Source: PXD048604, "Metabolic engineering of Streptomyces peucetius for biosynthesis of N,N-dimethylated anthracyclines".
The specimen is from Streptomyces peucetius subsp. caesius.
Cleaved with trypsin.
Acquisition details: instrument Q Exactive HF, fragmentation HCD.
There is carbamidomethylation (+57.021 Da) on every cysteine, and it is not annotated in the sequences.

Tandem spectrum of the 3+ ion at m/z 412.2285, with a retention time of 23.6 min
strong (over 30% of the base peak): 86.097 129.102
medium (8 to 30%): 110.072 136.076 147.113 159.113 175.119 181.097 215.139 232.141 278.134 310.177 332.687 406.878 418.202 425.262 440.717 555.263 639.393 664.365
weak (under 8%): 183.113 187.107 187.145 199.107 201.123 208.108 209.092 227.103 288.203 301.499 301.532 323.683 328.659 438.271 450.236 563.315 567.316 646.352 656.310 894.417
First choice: VKLDDPEKYK (firm)
Modifications: none; Chemical formula: C56H91N13O18; Error: +2.6 ppm; Intensity explained: 49%; Bonds covered: 6 of 9; From protein: Cell division protein FtsX (ftsX, A0ABY6I5X9); Position in protein: 136-145; Taxon: Streptomyces peucetius
Ions assigned:
* 147.113 = y1
* 310.177 = y2
* 438.271 = y3
* 567.316 = y4
* 664.365 = y5
* 332.687 = y5++
* 894.417 = y7
* 129.102 = y1-H2O
* 646.352 = y5-H2O
* 323.683 = y5-H2O++
* 86.097 = Imm-L/I
* 136.076 = Imm-Y